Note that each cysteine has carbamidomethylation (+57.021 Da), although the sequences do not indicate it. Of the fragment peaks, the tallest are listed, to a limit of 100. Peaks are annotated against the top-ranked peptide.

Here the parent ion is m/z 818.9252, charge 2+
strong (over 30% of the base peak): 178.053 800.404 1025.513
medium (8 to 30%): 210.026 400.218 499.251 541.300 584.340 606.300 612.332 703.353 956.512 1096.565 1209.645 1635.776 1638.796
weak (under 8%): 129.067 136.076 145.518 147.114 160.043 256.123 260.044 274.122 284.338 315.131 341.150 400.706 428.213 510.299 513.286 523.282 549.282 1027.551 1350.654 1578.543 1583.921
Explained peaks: 606.300 y5; 703.353 y6; 800.404 y7; 1025.513 y9; 1096.565 y10; 1209.645 y11; 129.067 b2; 315.131 b4; 428.213 b5; 541.300 b6; 612.332 b7; 523.282 b6-H2O; 400.218 a5; 584.340 a7
Sequence: GAEGILAPQPPPPQQH - near certain
Mods: none; Calculated monoisotopic mass: 1635.8369 Da; Matched intensity: 58%; Taxon: Homo sapiens

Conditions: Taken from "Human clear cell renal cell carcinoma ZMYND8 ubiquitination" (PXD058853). The sample derives from Homo sapiens. Recorded for this sample: strain: HEK293T; material: cell lysate immunoprecipitate; genotype: overexpression of tagged ZMYND8, ubiquitin and SPOP. Protein digestion was performed with trypsin. Which instrument? LTQ Orbitrap Elite. Peaks come from MaxQuant's processed lists, in which most multiply charged fragments are given as 1+.